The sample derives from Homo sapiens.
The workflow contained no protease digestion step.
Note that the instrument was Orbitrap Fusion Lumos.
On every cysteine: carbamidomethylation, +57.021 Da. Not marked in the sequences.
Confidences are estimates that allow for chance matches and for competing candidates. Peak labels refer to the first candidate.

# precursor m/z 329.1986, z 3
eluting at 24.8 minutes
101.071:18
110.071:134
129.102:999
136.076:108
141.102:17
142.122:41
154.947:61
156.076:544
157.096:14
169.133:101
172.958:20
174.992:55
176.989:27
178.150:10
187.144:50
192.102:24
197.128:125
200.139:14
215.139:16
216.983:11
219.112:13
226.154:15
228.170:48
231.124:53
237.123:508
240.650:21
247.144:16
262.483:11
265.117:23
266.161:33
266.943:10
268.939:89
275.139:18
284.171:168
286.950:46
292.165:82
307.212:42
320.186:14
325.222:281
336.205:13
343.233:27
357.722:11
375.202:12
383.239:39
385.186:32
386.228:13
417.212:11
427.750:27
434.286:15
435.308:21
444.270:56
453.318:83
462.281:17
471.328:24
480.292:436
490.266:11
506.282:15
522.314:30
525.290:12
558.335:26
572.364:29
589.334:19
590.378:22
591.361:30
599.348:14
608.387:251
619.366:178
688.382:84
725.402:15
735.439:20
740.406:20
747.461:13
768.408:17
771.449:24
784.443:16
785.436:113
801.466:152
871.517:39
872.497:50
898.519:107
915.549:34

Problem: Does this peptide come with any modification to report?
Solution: No, none to report.

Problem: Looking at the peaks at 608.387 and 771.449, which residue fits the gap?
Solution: The step is 163.062; tyrosine (Y) has residue mass 163.063 and matches it.

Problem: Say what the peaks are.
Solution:
ion	m/z
immonium H	110.07
immonium Y	136.08
y1	156.08
a2	187.14
b2-H2O	197.13
b2	215.14
y4++	240.65
y2-H2O	266.16
y2	284.17
int(KPV)	325.22
y3	383.24
y6++	386.23
y7-H2O++	427.75
int(KPVK)	453.32
y4-H2O	462.28
y4	480.29
int(TYKP)	490.27
y5-NH3	591.36
y5	608.39
y6	771.45
y7	872.50

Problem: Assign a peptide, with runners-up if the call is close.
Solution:
1. ITYKPVKH	99%
Probable second peptide in the scan: APAKPPRHL [z=3] - y4 522.31, y5 619.37, y6 747.46, y8 915.55